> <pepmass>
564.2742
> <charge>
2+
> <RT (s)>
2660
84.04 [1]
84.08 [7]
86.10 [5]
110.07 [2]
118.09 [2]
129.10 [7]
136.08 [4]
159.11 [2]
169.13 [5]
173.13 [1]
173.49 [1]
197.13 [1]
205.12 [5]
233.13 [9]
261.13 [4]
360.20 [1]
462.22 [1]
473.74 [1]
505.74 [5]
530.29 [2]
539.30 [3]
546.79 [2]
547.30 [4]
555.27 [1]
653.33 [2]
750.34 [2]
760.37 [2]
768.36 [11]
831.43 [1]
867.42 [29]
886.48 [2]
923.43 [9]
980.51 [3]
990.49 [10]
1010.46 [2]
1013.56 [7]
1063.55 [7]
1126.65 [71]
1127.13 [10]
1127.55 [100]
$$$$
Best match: M[+15.9949]IVDREYSV
Reliability: almost certain
Close rivals: none close
PTMs: oxidation on M1 | Formula: C48H78N12O17S | Calculated mass: 1126.5329 Da | Error: +0.9 ppm | Matched intensity: 58% | Bond coverage: 7 of 8 | Precursor neutral mass: 1126.534 Da | Residues the ladder does not order: R5-E6
Fragment matches: 84.04 (immonium E-H2O), 86.10 (immonium L/I), 118.09 (y1+), 136.08 (immonium Y), 197.13 (b2-CH4SO+), 205.12 (y2+), 233.13 (a2+), 261.13 (b2+), 360.20 (b3+), 462.22 (b7++), 505.74 (b8++), 555.27 (precursor-H2O++), 653.33 (y5+), 750.34 (y6-H2O+), 760.37 (b6+), 768.36 (y6+), 867.42 (y7+), 923.43 (b7+), 980.51 (y8+), 1010.46 (b8+), 1127.55 (precursor+)

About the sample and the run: Origin (species): Homo sapiens. Recorded for this sample: run type: fraction series; strain: SK-N-MC expressing HLA-A*02:01; material: cells; health: Ewing sarcoma; treatment: untreated; extract: HLA class I peptides (bb7.2 immunoprecipitation); fraction: 7. Peptides analyzed as is, no protease digest. Acquisition instrument: Orbitrap Fusion.